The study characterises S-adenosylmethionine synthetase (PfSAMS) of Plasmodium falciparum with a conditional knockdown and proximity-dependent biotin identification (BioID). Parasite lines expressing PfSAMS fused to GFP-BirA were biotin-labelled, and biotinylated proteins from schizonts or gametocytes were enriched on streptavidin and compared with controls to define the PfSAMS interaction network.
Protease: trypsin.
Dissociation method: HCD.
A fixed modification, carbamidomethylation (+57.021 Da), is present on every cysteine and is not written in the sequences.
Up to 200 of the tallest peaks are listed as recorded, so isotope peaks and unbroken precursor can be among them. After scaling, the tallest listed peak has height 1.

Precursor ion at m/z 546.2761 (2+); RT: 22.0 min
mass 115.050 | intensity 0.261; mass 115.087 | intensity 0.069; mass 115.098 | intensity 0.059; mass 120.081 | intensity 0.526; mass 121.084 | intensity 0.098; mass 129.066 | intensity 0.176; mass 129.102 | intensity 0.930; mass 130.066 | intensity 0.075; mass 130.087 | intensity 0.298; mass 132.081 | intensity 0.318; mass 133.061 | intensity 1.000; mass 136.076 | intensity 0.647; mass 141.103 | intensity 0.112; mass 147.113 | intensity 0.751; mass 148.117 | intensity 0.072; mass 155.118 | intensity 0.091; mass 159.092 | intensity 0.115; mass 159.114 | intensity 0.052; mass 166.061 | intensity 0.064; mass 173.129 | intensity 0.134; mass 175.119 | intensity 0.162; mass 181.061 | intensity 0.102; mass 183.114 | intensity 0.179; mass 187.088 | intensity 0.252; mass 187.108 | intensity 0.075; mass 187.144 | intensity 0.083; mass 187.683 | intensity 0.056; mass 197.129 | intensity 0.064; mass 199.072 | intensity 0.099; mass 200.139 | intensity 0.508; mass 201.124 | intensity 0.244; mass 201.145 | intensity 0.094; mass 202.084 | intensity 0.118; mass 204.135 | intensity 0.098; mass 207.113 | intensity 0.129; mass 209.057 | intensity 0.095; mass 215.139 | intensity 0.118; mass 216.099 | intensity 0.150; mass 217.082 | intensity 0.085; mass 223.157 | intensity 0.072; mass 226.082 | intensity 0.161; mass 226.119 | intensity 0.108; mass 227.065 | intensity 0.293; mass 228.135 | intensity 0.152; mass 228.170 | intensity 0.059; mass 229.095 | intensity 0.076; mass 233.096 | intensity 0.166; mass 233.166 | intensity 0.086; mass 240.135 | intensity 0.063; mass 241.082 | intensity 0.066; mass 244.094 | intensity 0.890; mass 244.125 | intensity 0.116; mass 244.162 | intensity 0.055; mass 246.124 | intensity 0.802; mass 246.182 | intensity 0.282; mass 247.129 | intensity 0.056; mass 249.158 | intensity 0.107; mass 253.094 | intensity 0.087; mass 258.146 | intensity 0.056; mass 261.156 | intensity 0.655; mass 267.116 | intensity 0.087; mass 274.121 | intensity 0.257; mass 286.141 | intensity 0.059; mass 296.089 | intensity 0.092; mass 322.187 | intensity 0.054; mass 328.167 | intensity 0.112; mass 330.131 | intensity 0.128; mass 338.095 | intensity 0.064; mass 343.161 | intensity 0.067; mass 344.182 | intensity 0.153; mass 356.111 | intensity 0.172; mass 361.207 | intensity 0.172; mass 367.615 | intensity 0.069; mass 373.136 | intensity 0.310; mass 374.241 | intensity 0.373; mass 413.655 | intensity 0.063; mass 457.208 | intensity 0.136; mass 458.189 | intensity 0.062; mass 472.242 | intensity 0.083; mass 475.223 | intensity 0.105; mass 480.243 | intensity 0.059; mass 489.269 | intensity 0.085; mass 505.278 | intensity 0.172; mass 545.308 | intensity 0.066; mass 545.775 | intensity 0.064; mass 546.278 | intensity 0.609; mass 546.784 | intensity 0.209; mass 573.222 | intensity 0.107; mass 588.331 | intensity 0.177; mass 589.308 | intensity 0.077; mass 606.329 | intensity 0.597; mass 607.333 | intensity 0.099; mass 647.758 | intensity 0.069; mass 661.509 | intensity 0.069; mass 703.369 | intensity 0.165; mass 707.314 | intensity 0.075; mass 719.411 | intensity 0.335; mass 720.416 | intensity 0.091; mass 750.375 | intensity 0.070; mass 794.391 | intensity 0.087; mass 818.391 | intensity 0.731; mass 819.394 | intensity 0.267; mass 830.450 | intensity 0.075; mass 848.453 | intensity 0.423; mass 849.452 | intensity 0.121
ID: DQEITMINK (99%)
Modifications: none | Precursor error: +4.4 ppm | Share of listed intensity explained: 40% | Bonds covered: 7 of 8 | Measured neutral mass: 1090.538 Da
Fragment assignments:
129.102  y1-H2O
130.087  y1-NH3
147.113  y1
148.117  y1 isotope
216.099  a2
226.082  b2-H2O
227.065  b2-NH3
244.094  b2
261.156  y2
344.182  internal-EIT
356.111  b3-NH3
373.136  b3
374.241  y3
472.242  internal-QEIT
475.223  internal-EITM
480.243  y8-NH3^2
505.278  y4
546.278  precursor^2
546.784  precursor^2 isotope
589.308  y5-NH3
606.329  y5
607.333  y5 isotope
719.411  y6
720.416  y6 isotope
830.450  y7-H2O
848.453  y7
849.452  y7 isotope